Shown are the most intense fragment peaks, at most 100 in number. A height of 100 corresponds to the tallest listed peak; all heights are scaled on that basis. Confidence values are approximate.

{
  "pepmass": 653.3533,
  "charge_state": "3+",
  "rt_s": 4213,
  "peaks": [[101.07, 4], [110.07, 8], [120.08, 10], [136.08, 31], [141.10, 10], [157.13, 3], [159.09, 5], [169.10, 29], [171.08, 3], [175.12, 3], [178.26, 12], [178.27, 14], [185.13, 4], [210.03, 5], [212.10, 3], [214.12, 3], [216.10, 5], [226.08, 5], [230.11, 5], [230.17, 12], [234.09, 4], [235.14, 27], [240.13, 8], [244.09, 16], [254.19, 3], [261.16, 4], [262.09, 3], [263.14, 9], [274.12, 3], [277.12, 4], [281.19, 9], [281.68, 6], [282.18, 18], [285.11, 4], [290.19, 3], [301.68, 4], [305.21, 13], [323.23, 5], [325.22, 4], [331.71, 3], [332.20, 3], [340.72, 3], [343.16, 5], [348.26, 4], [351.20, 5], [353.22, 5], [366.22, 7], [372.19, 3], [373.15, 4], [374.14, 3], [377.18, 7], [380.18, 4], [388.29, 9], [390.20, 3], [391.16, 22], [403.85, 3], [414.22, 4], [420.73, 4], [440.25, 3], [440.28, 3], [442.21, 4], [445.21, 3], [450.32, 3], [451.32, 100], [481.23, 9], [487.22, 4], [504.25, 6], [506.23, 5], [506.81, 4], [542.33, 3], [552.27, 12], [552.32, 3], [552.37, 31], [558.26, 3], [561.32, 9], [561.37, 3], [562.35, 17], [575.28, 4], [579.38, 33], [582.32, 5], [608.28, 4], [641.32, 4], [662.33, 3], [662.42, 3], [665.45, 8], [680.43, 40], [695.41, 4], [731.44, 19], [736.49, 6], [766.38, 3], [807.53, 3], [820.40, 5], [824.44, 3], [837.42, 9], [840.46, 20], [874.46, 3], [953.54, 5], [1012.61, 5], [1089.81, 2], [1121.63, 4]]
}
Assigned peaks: 451.32 = y1 +K[TMTpro], 579.38 = y2 +Q, 290.19 = y2^2+, 680.43 = y3 +T, 340.72 = y3^2+, 840.46 = y4 +C[Carbamidomethyl], 420.73 = y4^2+, 953.54 = y5 +L, 1121.63 = y7 +PA, 561.32 = y7^2+, 263.14 = b2 +YV, 377.18 = b3 +N, 506.23 = b4 +E, 766.38 = b6 +FL, 837.42 = b7 +A, 561.37 = y2-H2O, 562.35 = y2-NH3, 281.68 = y2-NH3^2+, 662.42 = y3-H2O, 331.71 = y3-H2O^2+, 552.32 = y7-H2O^2+, 820.40 = b7-NH3, 235.14 = a2, 141.10 = int AP-CO, 157.13 = int LA-CO, 169.10 = int AP, 185.13 = int LA, 212.10 = int TQ-H2O, 214.12 = int VN, 216.10 = int NE-CO, 226.08 = int NE-H2O, 230.11 = int TQ, 234.09 = int C[Carbamidomethyl]T-CO, 240.13 = int APA, 244.09 = int NE, 261.16 = int FL, 262.09 = int C[Carbamidomethyl]T, 274.12 = int LC[Carbamidomethyl], 277.12 = int EF, 282.18 = int LAP, 332.20 = int FLA, 343.16 = int VNE, 353.22 = int LAPA, 372.19 = int EFL-H2O, 373.15 = int NEF-H2O, 390.20 = int EFL, 391.16 = int NEF, 442.21 = int PALC[Carbamidomethyl], 504.25 = int NEFL, 101.07 = immonium Q, 120.08 = immonium F, 136.08 = immonium Y, 305.21 = tag ion
Candidate: YVNEFLAPALC[Carbamidomethyl]TQK[TMTpro] (prob. 99%)
Modified residues: carbamidomethylation on C11 and a TMTpro tag on K14
Chemical formula: C83[13C]7H141N19[15N]2O25S
Theoretical neutral mass: 1957.0304 Da
Share of listed intensity explained: 66%
Protein's organism: Mus musculus

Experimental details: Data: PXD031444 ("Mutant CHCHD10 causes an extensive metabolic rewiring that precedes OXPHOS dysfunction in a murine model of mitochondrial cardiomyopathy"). Derived from Mus musculus. Sample conditions: material: heart. Proteolysis: trypsin. Setup: Orbitrap Fusion Lumos, HCD.